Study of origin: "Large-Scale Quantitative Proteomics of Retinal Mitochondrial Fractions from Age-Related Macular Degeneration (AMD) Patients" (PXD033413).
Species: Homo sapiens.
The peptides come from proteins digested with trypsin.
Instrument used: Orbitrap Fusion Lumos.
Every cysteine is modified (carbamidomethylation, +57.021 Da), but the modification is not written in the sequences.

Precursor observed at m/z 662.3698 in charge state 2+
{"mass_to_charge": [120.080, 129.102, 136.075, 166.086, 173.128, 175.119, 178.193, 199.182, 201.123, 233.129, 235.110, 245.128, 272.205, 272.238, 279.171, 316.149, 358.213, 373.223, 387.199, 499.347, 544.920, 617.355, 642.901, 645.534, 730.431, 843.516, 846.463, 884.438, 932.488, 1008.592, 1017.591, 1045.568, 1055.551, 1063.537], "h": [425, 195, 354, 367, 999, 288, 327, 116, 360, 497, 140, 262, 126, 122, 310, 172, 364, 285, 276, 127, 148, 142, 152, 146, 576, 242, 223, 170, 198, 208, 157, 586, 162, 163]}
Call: SLDPFKPFIIF - 0.99
Chemical formula: C68H98N12O15 | Precursor error: -1.8 ppm | Intensity explained: 52% | Protein match: Prolow-density lipoprotein receptor-related protein 1 (LRP1, Q07954) | Organism: Homo sapiens | Specificity: one end was not made by the enzyme
Identified fragments:
mz,ion
173.13,a2+
1045.57,b9+
730.43,internal PFKPFI
120.08,F immonium
166.09,y1+
358.21,internal PFI
201.12,b2+
279.17,y2+
373.22,internal PFK
1008.59,y8+
932.49,b8+
316.15,b3+